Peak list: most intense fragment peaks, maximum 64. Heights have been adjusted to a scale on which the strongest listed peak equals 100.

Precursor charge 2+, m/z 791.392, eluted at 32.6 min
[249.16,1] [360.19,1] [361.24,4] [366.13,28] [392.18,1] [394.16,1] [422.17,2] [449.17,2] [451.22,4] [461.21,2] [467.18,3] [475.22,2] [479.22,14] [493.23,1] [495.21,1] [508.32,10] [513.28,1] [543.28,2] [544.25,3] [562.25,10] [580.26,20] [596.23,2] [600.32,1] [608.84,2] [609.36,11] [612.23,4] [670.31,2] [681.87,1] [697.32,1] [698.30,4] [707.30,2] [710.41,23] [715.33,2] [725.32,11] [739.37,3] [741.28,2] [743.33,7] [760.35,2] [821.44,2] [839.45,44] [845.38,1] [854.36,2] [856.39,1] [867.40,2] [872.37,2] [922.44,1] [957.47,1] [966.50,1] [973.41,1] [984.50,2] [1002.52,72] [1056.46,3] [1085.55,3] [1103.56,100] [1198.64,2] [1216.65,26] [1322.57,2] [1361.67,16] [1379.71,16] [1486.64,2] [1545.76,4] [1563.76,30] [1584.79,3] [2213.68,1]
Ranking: {"SDYLTYETTFTLK": "confident, 99%"}
Formula: C73H108N14O25
Monoisotopic mass: 1580.7610 Da
Matched intensity: 80%
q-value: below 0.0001
Measured neutral mass: 1580.769 Da
Order not fixed by the main ion series: S1-D2, L12-K13
Annotated peaks: 361.24 = y3+; 366.13 = b3+; 392.18 = int DYL; 394.16 = int TYE; 451.22 = a4+; 479.22 = b4+; 493.23 = int DYLT; 495.21 = int TYET; 508.32 = y4+; 543.28 = y9-H2O++; 562.25 = b5-H2O+; 580.26 = b5+; 609.36 = y5+; 710.41 = y6+; 715.33 = a6+; 725.32 = b6-H2O+; 743.33 = b6+; 821.44 = y7-H2O+; 839.45 = y7+; 854.36 = b7-H2O+; 872.37 = b7+; 973.41 = b8+; 984.50 = y8-H2O+; 1002.52 = y8+; 1056.46 = b9-H2O+; 1085.55 = y9-H2O+; 1103.56 = y9+; 1198.64 = y10-H2O+; 1216.65 = y10+; 1322.57 = b11+; 1379.71 = y11+

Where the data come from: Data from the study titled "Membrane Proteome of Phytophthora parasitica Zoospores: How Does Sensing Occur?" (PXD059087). Sample origin: Phytophthora nicotianae. Sample details: material: zoospore flagella membrane fraction; time: zoospore stage; medium: V8 liquid medium, then 2% water agar for 7 days, zoospores released in water; extract: membrane-enriched (Mem-PER), SDS-PAGE gel band in-gel tryptic digest. Proteins were proteolysed with trypsin. Tandem mass spectra were obtained on timsTOF Pro.